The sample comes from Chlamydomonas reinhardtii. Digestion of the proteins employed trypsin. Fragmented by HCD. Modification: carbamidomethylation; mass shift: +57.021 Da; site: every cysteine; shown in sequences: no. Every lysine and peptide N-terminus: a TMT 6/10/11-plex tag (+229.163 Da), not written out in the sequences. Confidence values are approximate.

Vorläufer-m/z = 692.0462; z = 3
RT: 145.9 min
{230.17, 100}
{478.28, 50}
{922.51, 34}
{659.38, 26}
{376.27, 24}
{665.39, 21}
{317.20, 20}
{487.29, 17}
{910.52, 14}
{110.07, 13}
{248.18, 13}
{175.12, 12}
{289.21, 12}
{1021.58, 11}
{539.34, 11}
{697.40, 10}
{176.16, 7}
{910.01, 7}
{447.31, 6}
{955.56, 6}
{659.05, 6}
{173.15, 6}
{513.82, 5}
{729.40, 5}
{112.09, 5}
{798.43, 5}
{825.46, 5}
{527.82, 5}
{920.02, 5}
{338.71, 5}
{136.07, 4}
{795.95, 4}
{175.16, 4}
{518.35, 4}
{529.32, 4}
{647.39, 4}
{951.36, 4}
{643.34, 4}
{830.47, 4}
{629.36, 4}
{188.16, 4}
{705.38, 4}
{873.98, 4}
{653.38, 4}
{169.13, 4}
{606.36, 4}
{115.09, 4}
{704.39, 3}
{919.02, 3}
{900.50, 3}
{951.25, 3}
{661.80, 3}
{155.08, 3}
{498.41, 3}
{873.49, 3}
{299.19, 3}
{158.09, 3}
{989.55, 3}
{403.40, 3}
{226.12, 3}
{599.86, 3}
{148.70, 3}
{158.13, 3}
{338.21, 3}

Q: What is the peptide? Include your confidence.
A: SPS(+79.97)KDVPGAGTYK
How sure: confident

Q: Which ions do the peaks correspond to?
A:
tag ion: 230.17
b5-98^2+: 478.28
y7: 922.51
parent-98^3+: 659.38
y1: 376.27
b1: 317.20
a1: 289.21
y8: 1021.58
y2: 539.34
y4: 697.40
b5-98: 955.56
y6: 825.46
b6-98^2+: 527.82
Imm-Y: 136.07
y12-98^2+: 830.47
internal PGA: 226.12

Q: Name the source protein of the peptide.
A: Uncharacterized protein (CHLRE_06g261900v5, A8HXB8), residues 189 to 201.

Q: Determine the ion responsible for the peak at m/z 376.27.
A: m/z 376.27 corresponds to y1, i.e. the last residue (K), charge 1+.

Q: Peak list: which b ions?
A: b1.